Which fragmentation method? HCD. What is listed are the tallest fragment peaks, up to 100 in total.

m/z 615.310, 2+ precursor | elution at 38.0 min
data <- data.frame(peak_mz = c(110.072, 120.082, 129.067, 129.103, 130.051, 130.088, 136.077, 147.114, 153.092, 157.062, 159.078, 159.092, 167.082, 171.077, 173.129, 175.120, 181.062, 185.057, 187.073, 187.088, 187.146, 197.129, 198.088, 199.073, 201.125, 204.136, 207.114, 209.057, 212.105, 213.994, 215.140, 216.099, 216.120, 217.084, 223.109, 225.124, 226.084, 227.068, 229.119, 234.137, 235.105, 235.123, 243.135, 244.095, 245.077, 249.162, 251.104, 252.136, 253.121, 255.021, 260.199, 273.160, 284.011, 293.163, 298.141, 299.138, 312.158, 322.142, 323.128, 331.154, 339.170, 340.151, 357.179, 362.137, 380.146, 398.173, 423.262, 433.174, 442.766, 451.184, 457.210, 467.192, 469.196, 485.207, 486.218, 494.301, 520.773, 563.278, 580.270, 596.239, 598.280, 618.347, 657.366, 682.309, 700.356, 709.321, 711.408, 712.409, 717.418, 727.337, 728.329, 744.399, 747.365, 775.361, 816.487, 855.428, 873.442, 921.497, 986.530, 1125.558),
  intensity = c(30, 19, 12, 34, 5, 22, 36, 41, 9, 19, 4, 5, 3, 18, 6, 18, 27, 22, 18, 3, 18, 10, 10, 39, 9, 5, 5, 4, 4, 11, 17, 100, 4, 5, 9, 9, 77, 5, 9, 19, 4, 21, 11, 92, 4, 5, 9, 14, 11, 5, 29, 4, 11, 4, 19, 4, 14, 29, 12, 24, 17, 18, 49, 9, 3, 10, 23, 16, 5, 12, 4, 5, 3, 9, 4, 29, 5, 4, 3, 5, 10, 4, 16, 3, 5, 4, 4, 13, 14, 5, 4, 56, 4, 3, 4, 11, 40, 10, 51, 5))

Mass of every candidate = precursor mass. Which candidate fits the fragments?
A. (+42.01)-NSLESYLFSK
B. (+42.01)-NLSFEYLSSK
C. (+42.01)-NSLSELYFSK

Selected: A, (+42.01)-NSLESYLFSK.

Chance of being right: 0.99
Ions assigned:
ion	m/z
y1	147.114
y4	494.301
y5	657.366
y6	744.399
y7	873.442
y8	986.530
b1	157.062
b2	244.095
b3	357.179
y1-H2O	129.103
y1-NH3	130.088
y7-H2O	855.428
b2-H2O	226.084
b2-NH3	227.068
b3-H2O	339.170
b3-NH3	340.151
b4-NH3	469.196
a1	129.067
a2	216.099
internal SL-CO	173.129
internal ES-H2O	199.073
internal SL	201.125
internal LE-CO	215.140
internal ES	217.084
internal SY-CO	223.109
internal LE-H2O	225.124
internal LE	243.135
internal SY	251.104
internal ESY-H2O	362.137
internal ESY	380.146
Imm-F	120.082
Imm-Y	136.077